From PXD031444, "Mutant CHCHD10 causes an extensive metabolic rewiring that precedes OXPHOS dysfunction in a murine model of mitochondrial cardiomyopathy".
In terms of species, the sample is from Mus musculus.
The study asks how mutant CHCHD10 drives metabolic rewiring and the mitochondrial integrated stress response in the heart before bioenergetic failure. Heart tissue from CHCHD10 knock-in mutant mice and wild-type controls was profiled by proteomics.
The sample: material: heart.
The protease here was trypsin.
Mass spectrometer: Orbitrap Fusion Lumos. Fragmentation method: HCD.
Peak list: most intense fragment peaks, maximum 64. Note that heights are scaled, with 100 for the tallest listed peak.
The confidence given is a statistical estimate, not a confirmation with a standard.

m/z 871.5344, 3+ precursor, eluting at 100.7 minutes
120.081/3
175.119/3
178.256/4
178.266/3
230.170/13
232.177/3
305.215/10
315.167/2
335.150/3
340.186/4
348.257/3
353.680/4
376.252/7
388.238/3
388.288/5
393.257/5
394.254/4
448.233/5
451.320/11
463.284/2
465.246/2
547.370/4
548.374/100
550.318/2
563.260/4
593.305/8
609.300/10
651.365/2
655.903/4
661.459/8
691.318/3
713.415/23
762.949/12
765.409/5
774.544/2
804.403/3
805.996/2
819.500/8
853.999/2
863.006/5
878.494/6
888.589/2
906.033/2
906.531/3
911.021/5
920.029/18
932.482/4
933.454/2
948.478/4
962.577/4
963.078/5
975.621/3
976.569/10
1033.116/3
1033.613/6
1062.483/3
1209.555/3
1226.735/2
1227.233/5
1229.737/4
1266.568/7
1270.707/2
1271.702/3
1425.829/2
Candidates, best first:
1) (tmtpro)-ASSTNLK(tmtpro)DVLSNLIPK(tmtpro) (confidence 0.99)
Theoretical neutral mass: 2611.5730 Da
Explained intensity: 63%
Backbone bonds with an ion: 15 of 15
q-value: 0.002
Precursor neutral mass: 2611.581 Da
Cleavage: one end was not made by the enzyme
Stretches of unproven order: none
Explained peaks:
whole tag	305.215
int LSN	315.167
a1	348.257
b1	376.252
y1	451.320
b2	463.284
y2	548.374
b3	550.318
b4	651.365
b7++	655.903
y3	661.459
b8++	713.415
b9++	762.949
b5	765.409
y4	774.544
b10++	819.500
b11-H2O++	853.999
b11++	863.006
b6	878.494
y5	888.589
b12-H2O++	911.021
b12++	920.029
y6	975.621
b13++	976.569
b14++	1033.116
b14++ isotope	1033.613
b8	1425.829